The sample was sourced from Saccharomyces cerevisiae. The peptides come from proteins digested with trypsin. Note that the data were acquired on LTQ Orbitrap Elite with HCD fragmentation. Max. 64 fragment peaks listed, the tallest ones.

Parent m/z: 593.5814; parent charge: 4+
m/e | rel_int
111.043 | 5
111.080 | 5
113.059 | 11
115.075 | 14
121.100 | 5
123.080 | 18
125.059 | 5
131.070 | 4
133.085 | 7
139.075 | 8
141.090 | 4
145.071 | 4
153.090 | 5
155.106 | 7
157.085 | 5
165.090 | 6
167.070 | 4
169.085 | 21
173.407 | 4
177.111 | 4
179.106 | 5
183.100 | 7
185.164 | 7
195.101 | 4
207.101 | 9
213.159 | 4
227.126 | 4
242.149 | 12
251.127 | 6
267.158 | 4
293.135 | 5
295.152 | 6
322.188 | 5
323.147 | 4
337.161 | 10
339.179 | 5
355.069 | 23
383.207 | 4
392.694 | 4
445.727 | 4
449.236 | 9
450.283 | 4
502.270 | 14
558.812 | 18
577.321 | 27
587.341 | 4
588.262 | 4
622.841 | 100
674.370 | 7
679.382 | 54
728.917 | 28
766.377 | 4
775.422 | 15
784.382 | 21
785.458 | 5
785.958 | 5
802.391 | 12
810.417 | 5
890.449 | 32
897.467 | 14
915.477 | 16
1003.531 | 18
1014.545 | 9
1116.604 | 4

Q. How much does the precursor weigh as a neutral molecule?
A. M = (m/z − 1.00728) × 4 = 2370.296 Da.

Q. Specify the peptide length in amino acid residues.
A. 22 amino acid residues.

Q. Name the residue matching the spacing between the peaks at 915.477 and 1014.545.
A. Observed difference: 99.068. Matching residue: valine (V). Residue mass: 99.068.

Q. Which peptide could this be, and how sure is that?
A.
#1 VGQTSDITLVLGALLDTSHKFR | 99%

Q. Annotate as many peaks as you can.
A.
* 622.841 = y11++
* 679.382 = y12++
* 890.449 = y7
* 728.917 = y13++
* 784.382 = b8-H2O
* 1003.531 = y8
* 558.812 = y9++
* 915.477 = b9
* 775.422 = y6
* 502.270 = y8++
* 897.467 = b9-H2O
* 802.391 = b8
* 242.149 = int. LGA
* 1014.545 = b10
* 185.164 = int. LV-CO
* 674.370 = y5
* 785.958 = y14++ iso1
* 322.188 = y2
* 785.458 = y14++
* 587.341 = y4
* 213.159 = int. LV
* 450.283 = y3
* 588.262 = b6
* 445.727 = y7++

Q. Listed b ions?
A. b6, b8, b9 and b10.

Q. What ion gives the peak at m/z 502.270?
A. The annotation at m/z 502.270 is y8++, which stands for the last 8 residues (LDTSHKFR), charge 2+.

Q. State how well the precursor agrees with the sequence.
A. Theoretical m/z 593.5800; mass error +2.4 ppm.